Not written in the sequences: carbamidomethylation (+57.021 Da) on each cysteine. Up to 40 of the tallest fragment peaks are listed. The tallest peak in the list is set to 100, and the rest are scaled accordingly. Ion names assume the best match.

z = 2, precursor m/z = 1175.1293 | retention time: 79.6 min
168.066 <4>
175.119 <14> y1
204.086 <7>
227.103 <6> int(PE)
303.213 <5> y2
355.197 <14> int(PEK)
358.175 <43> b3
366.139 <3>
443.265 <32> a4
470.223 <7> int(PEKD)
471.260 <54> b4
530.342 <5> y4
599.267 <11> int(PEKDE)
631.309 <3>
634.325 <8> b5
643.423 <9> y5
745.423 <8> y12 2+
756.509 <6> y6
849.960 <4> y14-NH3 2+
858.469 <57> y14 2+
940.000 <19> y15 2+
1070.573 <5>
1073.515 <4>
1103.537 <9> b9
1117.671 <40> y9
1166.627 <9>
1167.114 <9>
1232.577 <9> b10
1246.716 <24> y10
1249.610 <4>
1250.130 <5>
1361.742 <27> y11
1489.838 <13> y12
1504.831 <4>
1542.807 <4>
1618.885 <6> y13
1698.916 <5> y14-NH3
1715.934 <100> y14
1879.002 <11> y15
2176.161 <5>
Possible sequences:
#1 [Gln->pyro-Glu]-QVFLYPEKDEPTYILNIKR 99%
Elemental formula: C111H169N25O31; Precursor error: +1.0 ppm; Cleavages seen: 13 of 18; From protein: Apolipoprotein B-100 (APOB, P04114); Location: 140-158; Taxon: Homo sapiens

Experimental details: The sample analysed here came from Homo sapiens. Sample details: material: depleted plasma; treatment: adalimumab; clinical group: axial spondyloarthritis, non-responder. Digestion protease: trypsin. Measured on Q Exactive HF.